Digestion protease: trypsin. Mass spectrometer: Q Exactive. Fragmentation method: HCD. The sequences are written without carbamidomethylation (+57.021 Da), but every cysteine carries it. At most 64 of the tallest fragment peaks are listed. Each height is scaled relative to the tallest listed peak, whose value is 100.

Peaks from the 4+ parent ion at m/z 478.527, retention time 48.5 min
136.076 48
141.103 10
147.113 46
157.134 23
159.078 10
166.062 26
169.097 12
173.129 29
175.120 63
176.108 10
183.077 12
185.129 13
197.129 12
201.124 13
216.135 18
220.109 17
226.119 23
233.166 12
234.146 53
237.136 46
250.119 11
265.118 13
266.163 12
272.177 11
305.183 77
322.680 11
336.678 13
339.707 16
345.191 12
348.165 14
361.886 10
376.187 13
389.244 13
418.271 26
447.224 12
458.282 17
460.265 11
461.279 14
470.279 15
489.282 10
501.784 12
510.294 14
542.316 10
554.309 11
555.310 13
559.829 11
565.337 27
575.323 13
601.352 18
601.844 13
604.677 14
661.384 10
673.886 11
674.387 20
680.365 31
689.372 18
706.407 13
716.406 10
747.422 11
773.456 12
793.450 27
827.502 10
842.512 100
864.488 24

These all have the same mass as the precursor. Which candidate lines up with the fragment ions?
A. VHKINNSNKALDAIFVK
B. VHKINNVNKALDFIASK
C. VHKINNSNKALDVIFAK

Candidate B. For the b and y ions, the match counts are 6 for A, 15 for B and 5 for C.

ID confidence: secure
Explained peaks: 147.113 is y1 +K, 234.146 is y2 +S, 305.183 is y3 +A, 418.271 is y4 +I, 565.337 is y5 +F, 680.365 is y6 +D, 793.450 is y7 +L, 864.488 is y8 +A, 604.677 is y16^3+, 237.136 is b2 +VH, 706.407 is b6, 460.265 is b8^2+ +VN, 559.829 is b10^2+ +KA, 673.886 is b12^2+ +LD, 747.422 is b13^2+ +F, 216.135 is y2-18, 201.124 is y4-17^2+, 689.372 is b6-17, 345.191 is b6-17^2+, 157.134 is AL-28 internal, 159.078 is AS internal, 185.129 is AL internal, 266.163 is HK internal, 376.187 is LDF internal, 447.224 is ALDF internal